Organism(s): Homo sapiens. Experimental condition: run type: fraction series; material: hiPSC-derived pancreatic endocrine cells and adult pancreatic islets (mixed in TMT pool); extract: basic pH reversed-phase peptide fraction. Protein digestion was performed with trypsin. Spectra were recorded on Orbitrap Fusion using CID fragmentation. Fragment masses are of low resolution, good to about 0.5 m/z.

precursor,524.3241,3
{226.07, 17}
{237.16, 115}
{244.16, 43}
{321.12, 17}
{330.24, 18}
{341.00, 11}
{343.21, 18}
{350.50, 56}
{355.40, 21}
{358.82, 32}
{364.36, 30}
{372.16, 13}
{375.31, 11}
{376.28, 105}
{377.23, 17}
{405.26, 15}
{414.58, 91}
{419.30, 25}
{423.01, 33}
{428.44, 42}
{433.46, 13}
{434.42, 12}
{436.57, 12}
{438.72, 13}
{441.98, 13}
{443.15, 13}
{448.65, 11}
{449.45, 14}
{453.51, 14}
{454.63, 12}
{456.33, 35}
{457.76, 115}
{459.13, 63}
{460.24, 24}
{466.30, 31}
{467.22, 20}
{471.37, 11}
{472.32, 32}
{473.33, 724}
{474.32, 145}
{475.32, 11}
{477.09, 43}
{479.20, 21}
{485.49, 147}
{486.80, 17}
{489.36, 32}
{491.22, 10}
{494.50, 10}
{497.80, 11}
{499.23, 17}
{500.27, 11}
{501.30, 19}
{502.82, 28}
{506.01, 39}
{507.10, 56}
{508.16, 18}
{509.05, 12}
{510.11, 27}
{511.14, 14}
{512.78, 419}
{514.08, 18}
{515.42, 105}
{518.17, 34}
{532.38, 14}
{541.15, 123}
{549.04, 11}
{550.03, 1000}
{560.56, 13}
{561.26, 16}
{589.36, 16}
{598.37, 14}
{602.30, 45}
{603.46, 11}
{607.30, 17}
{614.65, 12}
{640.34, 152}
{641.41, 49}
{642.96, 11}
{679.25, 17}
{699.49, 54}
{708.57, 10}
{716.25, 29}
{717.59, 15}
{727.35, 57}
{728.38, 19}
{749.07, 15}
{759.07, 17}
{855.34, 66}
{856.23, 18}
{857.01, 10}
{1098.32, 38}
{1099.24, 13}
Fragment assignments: 376.28: y1+; 473.33: y2+; 237.16: y2++; 602.30: y3+; 716.25: y4+; 358.82: y4++; 466.30: y6++; 456.33: b2+; 640.34: b4+; 727.35: b5+; 364.36: b5++; 855.34: b6+; 485.49: b7++; 550.03: b8++; 419.30: b6-H2O++; 541.15: b8-H2O++ or b8-NH3++; 377.23: y1+ isotope; 474.32: y2+ isotope; 603.46: y3+ isotope; 641.41: b4+ isotope; 728.38: b5+ isotope; 856.23: b6+ isotope
Assignment: (+229.16)-ILALSQNEPK(+229.16) (confidence 0.99)
Calculated monoisotopic mass: 1569.9496 Da; Bonds covered: 7 of 9; Protein match: Soluble lamin-associated protein of 75 kDa (FAM169A, Q9Y6X4); Taxon: Homo sapiens; Precursor neutral mass: 1569.950 Da